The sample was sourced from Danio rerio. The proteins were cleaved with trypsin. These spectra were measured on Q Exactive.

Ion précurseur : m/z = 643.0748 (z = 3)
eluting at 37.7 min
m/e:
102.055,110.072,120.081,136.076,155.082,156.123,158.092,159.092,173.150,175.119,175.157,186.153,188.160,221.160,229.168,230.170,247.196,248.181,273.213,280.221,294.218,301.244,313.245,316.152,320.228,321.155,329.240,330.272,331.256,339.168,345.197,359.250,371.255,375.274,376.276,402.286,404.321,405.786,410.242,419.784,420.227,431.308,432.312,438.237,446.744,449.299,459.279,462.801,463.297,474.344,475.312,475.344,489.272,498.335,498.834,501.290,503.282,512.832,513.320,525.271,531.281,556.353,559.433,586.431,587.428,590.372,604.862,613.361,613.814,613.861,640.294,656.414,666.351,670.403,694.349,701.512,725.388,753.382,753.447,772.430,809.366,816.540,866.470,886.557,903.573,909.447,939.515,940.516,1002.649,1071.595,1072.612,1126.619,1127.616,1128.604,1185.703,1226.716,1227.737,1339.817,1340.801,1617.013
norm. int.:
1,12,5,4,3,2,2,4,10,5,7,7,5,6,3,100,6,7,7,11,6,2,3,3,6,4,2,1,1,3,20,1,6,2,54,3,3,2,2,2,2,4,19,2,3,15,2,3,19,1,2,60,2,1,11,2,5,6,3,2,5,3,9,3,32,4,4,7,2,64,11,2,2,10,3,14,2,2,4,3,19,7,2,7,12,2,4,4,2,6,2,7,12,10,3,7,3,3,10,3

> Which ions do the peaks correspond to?
mz,ion
376.276,y1 +K[TMT6plex]
475.344,y2 +V
701.512,y4 +LI
816.540,y5 +D
903.573,y6 +S
1002.649,y7 +V
1340.801,y11
587.428,b1 +[TMT6plex]-K[TMT6plex]
294.218,b1^2+
371.255,b3^2+ +PG
419.784,b4^2+ +P
463.297,b5^2+ +S
512.832,b6^2+ +V
556.353,b7^2+ +S
1226.716,b8 +D
613.861,b8^2+
670.403,b9^2+ +L
359.250,y1-17
604.862,b8-18^2+
559.433,a1
155.082,int. PG
316.152,int. SDL
339.168,int. PGPS
438.237,int. PGPSV
525.271,int. PGPSVS
230.170,tag ion

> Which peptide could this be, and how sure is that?
[TMT6plex]-K[TMT6plex]PGPSVSDLIVK[TMT6plex] - near certain, 99%

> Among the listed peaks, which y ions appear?
y1, y2, y4, y5, y6, y7 and y11.

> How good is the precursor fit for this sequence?
Against the calculated m/z of 643.0780, the error is -5.0 ppm.